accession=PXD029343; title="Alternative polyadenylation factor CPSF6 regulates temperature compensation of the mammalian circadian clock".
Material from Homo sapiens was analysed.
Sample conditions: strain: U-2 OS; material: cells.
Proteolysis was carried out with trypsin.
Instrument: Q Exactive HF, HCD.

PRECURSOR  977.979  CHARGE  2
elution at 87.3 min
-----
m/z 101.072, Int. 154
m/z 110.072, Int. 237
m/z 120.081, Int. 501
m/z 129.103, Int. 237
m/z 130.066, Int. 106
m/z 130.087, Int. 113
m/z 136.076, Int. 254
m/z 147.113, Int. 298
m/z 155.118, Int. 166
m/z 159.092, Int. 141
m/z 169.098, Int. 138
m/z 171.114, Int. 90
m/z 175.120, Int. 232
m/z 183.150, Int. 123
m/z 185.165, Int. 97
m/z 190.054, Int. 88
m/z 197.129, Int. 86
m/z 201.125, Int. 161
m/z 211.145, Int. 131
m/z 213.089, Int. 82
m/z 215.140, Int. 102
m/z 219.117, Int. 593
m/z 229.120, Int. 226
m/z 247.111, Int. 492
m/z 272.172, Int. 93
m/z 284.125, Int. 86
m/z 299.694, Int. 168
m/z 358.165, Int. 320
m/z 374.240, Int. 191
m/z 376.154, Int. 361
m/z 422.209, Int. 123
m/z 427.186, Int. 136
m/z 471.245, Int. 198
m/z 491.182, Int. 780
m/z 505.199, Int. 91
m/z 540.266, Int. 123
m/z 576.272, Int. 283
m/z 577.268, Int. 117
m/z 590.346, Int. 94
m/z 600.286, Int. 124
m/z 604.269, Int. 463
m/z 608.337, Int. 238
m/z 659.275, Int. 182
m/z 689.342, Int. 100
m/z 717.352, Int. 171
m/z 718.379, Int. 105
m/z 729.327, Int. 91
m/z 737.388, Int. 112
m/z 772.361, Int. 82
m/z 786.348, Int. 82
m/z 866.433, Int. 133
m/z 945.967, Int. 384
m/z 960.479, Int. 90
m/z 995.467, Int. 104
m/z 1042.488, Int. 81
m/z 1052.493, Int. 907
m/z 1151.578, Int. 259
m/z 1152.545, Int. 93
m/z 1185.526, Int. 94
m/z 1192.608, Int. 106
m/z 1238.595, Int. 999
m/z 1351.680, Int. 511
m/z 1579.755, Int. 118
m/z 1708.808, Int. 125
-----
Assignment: M(ox)VEDLISVGEEESFNLK
Conf.: confident
Other candidates: -
Modifications: oxidation on M1
Calculated monoisotopic mass: 1953.9241 Da
Source protein: HEAT repeat-containing protein 1 (HEATR1, Q9H583)
Protein positions: 683-699
Protein's organism: Homo sapiens
Neutral mass: 1953.943 Da
Residues whose order the peaks leave open: M1-V2, S13-F14, N15-L16
Labelled peaks: y_1 +K = 147.113 | y_3 +NL = 374.240 | y_5 +SF = 608.337 | y_6 +E = 737.388 | y_7 +E = 866.433 | y_8 +E = 995.467 | y_9 +G = 1052.493 | y_10 +V = 1151.578 | y_11 +S = 1238.595 | y_12 +I = 1351.680 | y_15 +EDL = 1708.808 | b_2 +M(ox)V = 247.111 | b_3 +E = 376.154 | b_4 +D = 491.182 | b_5 +L = 604.269 | b_6 +I = 717.352 | b_9 +SVG = 960.479 | y_1-H2O = 129.103 | y_1-NH3 = 130.087 | b_4-CH4SO = 427.186 | b_5-CH4SO = 540.266 | a_2 = 219.117 | a_5 = 576.272 | prec-CH4SO²⁺ = 945.967 | internal IS = 201.125 | internal VE = 229.120 | internal EDL = 358.165 | internal EDLI = 471.245 | imm F = 120.081